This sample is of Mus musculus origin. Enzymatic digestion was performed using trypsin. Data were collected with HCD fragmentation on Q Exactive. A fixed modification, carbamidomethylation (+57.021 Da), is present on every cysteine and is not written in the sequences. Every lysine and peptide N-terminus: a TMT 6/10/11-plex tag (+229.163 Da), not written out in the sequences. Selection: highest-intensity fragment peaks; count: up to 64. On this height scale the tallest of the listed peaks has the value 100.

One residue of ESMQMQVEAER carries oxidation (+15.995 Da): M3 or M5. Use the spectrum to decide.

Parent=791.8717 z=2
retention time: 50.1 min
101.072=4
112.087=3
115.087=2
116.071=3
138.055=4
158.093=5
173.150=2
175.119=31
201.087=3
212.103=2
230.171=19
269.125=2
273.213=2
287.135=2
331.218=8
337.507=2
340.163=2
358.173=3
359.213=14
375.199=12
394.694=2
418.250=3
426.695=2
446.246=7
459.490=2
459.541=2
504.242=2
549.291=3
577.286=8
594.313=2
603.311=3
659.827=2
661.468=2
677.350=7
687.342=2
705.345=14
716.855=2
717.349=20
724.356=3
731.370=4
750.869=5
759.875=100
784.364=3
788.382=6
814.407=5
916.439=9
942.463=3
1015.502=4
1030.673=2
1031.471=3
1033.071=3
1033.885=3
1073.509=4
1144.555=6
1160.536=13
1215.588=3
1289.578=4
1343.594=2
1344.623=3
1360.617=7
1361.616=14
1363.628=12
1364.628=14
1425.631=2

M5 is the site: ESMQM(ox)QVEAER. M5 fits b3 at 577.286 and b4 at 705.345; the alternative, M3, fails to.

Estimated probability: 99%
Ions assigned: 101.072 (Q immonium) | 112.087 (R-NH3 immonium) | 158.093 (y1-NH3) | 175.119 (y1) | 230.171 (cleaved tag) | 287.135 (y2-NH3) | 331.218 (a1) | 358.173 (y3-NH3) | 359.213 (b1) | 375.199 (y3) | 418.250 (a2) | 446.246 (b2) | 504.242 (y4) | 549.291 (a3) | 577.286 (b3) | 603.311 (y5) | 677.350 (a4) | 705.345 (b4) | 731.370 (y6) | 759.875 (prec-CH4SO²⁺) | 788.382 (b5-CH4SO) | 814.407 (y7-CH4SO) | 916.439 (b6-CH4SO) | 942.463 (y8-CH4SO) | 1073.509 (y9-CH4SO) | 1144.555 (b8-CH4SO) | 1160.536 (y10-CH4SO) | 1215.588 (b9-CH4SO)